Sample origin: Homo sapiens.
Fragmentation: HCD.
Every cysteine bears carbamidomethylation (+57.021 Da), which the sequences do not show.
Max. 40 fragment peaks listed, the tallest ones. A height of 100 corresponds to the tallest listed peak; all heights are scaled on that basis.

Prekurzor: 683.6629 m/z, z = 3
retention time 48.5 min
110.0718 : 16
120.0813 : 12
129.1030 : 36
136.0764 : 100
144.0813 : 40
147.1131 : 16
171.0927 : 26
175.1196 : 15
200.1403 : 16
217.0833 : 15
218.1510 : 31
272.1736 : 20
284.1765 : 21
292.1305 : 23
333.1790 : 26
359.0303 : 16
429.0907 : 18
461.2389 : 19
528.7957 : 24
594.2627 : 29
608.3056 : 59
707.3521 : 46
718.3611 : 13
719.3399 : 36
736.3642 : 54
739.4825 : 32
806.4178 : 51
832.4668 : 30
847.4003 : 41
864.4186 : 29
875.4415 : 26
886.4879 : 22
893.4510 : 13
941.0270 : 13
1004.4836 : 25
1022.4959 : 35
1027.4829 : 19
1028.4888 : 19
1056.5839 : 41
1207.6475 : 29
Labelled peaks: 147.11 -> y1+, 218.15 -> y2+, 333.18 -> y3+, 461.24 -> y4+, 608.31 -> y5+, 736.36 -> y6+, 864.42 -> y7+, 1027.48 -> y8+, 594.26 -> b5+, 707.35 -> b6+, 806.42 -> b7+, 893.45 -> b8+, 1022.50 -> b9+, 129.10 -> y1-H2O+, 200.14 -> y2-H2O+, 718.36 -> y6-H2O+, 719.34 -> y6-NH3+, 847.40 -> y7-NH3+, 875.44 -> b8-H2O+, 1004.48 -> b9-H2O+, 217.08 -> internal SE, 292.13 -> internal YQ, 110.07 -> imm H, 120.08 -> imm F, 136.08 -> imm Y, 1028.49 -> y8+ isotope
Match: NNIHDLVSEYQQFQDAK, probability 99%
Mods: none
Precursor error: +3.4 ppm
Matched intensity: 70%
Cleavages seen: 12 of 16
Taxon: Homo sapiens